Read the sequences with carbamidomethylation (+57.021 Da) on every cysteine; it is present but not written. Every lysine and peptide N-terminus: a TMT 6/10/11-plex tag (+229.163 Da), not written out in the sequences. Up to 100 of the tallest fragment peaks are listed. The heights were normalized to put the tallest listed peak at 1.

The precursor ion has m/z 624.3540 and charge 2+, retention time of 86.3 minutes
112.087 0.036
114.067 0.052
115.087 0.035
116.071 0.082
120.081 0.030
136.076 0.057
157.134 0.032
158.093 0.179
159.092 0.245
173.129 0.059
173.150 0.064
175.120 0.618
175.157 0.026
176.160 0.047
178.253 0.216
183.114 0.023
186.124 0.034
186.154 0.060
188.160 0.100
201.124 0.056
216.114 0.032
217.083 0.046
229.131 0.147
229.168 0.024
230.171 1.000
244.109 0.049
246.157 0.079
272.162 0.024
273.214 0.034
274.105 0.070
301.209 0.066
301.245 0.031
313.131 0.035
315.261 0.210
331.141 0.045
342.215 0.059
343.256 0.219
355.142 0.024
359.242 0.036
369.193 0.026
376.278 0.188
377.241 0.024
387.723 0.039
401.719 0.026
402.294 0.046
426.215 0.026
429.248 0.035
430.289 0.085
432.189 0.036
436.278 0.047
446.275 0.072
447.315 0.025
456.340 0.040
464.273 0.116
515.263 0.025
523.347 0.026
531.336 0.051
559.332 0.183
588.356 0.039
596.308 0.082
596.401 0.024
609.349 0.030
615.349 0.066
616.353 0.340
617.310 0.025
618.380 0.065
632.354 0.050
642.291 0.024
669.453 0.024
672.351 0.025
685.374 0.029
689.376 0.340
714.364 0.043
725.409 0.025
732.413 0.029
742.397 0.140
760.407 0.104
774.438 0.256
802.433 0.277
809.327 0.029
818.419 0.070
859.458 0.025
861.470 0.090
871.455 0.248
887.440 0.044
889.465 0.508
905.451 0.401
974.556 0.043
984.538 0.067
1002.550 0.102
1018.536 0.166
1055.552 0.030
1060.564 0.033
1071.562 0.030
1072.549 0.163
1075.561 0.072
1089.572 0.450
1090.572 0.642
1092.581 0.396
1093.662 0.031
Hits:
1. LSEGWSLAR (high, 99%)
Mods: only the fixed ones; Elemental formula: C53[13C]4H91N14[15N]O16; Theoretical neutral mass: 1246.6873 Da; Precursor mass error: +4.9 ppm; Order not shown by the fragments: none
Fragment ions:
175.120: y1 +R
246.157: y2 +A
359.242: y3 +L
446.275: y4 +S
632.354: y5 +W
689.376: y6 +G
818.419: y7 +E
905.451: y8 +S
343.256: b1 +L
430.289: b2 +S
559.332: b3 +E
616.353: b4 +G
802.433: b5 +W
889.465: b6 +S
1002.550: b7 +L
158.093: y1-NH3
229.131: y2-NH3
342.215: y3-NH3
429.248: y4-NH3
672.351: y6-NH3
887.440: y8-H2O
871.455: b6-H2O
984.538: b7-H2O
315.261: a1
402.294: a2
531.336: a3
588.356: a4
774.438: a5
861.470: a6
974.556: a7
615.349: prec-H2O^2
173.129: int SL-CO
183.114: int SL-H2O
201.124: int SL
216.114: int GW-CO
217.083: int SE
244.109: int GW
272.162: int SLA
274.105: int SEG
313.131: int GWS-H2O
331.141: int GWS
112.087: R-NH3 immonium
159.092: W immonium
230.171: tag ion

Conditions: The sample material stems from Desulfitobacterium hafniense DCB-2. The digest was prepared with trypsin. Instrument = Orbitrap Fusion Lumos; fragmentation = HCD.